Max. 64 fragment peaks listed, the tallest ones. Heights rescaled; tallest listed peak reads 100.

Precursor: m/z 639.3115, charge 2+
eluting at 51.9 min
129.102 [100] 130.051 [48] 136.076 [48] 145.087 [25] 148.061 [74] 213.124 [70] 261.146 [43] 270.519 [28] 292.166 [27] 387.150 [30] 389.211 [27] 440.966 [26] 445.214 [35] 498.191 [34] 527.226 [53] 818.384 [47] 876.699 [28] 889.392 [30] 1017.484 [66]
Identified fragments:
y1: 148.061
y2: 261.146
y7: 889.392
b2: 292.166
b3: 389.211
b6: 818.384
b7^2: 445.214
b8: 1017.484
y1-H2O: 130.051
int. PNWE: 527.226
imm Y: 136.076
Top hit: KYPNWEAQLE (confidence 99%)
Modifications: none | Theoretical neutral mass: 1276.6088 Da | Precursor error: -0.3 ppm | Matched intensity: 59% | Bonds covered: 6 of 9 | Species: Aspergillus oryzae | Neutral mass: 1276.608 Da | Order taken from the database: K1-Y2, N4-E6

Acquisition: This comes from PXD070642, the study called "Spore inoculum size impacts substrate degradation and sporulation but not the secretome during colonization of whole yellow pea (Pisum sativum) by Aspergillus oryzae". The study's record names Lathyrus oleraceus and Aspergillus oryzae RIB40. Experimental condition: material: aqueous extract of colonized pea; time: 7 days; medium: whole yellow pea (solid-state fermentation). The peptides result from digestion with trypsin. Measured on Orbitrap Exploris 480.